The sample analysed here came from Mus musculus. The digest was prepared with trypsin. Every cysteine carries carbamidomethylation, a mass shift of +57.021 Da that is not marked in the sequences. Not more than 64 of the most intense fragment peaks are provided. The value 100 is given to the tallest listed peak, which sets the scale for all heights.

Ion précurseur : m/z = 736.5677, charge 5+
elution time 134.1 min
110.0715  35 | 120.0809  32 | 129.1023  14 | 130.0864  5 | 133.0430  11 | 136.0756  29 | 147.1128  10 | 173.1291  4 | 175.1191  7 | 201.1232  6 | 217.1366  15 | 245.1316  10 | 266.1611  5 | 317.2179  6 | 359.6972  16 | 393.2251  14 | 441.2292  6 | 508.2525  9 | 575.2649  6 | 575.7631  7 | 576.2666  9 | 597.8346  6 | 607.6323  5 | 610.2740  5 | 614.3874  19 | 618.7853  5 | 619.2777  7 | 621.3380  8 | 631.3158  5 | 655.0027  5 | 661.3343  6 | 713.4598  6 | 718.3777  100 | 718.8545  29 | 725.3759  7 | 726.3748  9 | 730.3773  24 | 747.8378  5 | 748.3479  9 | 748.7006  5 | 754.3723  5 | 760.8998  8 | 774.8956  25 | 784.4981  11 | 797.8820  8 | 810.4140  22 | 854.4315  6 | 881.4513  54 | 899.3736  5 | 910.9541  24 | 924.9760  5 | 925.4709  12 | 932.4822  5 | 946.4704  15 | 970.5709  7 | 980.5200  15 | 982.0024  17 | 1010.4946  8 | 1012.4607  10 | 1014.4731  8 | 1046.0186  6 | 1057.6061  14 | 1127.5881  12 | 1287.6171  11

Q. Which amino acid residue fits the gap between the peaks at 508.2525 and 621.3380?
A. Measured gap 113.0855 versus residue mass 113.0841: a match to leucine or isoleucine (L/I).

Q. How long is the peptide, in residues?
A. Residues: 33.

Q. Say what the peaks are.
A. 881.4513 (y7+), 110.0715 (imm H), 120.0809 (imm F), 136.0756 (imm Y), 774.8956 (b12++), 910.9541 (b16++), 810.4140 (b13++), 359.6972 (y6++), 980.5200 (y8+), 946.4704 (b17++), 393.2251 (y3+), 1127.5881 (y9+), 133.0430 (imm C(cam)), 1287.6171 (y10+), 508.2525 (y4+), 1010.4946 (b19++), 621.3380 (y5+), 175.1191 (y1+), 441.2292 (y7++), 201.1232 (int. SL), 661.3343 (b10++), 1046.0186 (b20++), 607.6323 (b16+++), 266.1611 (b2+), 631.3158 (b17+++), 173.1291 (int. SL-CO)

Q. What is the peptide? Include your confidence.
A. HKQFWRYFAGNLASGGAAGATSLCFVYPLDFAR
Assignment confidence: 98%
Alternative assignments: none in contention

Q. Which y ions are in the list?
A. y1, y3, y4, y5, y6, y7, y8, y9 and y10.